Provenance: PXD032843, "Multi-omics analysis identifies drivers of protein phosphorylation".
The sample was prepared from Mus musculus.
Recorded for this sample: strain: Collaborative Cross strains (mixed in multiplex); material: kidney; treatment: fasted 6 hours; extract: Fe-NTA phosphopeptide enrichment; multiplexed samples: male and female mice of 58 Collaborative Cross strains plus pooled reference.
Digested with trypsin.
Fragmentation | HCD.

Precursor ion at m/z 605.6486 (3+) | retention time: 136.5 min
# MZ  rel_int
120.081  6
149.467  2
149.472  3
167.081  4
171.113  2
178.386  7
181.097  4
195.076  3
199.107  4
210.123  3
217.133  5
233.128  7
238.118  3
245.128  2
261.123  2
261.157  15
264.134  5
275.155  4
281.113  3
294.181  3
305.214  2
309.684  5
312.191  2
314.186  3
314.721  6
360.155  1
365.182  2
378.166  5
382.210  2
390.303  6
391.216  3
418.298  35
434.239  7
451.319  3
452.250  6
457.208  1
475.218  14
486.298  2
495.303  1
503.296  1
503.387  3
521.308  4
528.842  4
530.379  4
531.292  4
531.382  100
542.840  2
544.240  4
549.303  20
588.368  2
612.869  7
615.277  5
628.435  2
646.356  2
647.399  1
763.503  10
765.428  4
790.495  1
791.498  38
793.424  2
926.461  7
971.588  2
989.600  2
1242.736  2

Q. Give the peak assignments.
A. 281.11 y2 | 378.17 y3 | 475.22 y4 | 418.30 b1 | 531.38 b2 | 628.44 b3 | 791.50 b4 | 989.60 b6 | 360.16 y3-H2O | 457.21 y4-H2O | 544.24 y5-H3PO4 | 615.28 y6-H3PO4 | 926.46 y9-H3PO4 | 971.59 b6-H2O | 1242.74 b9-H3PO4 | 390.30 a1 | 503.39 a2 | 763.50 a4 | 171.11 internal-PT-CO | 181.10 internal-PT-H2O | 199.11 internal-PT | 217.13 internal-PF-CO | 233.13 internal-PY-CO | 245.13 internal-PF | 261.12 internal-PY | 294.18 internal-PTL-H2O | 312.19 internal-PTL | 120.08 Imm-F | 305.21 tag ion

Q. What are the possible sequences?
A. [+304.2071]-LLPYPTLAS[+79.9663]PPFD
Estimated confidence: very strong

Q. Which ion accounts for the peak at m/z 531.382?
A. The signal at m/z 531.382 corresponds to b2, namely the first 2 residues (LL), charge 1+.

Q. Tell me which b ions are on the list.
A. b1, b2, b3, b4 and b6.

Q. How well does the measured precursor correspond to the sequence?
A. Against the calculated m/z of 605.6482, the error is +0.6 ppm.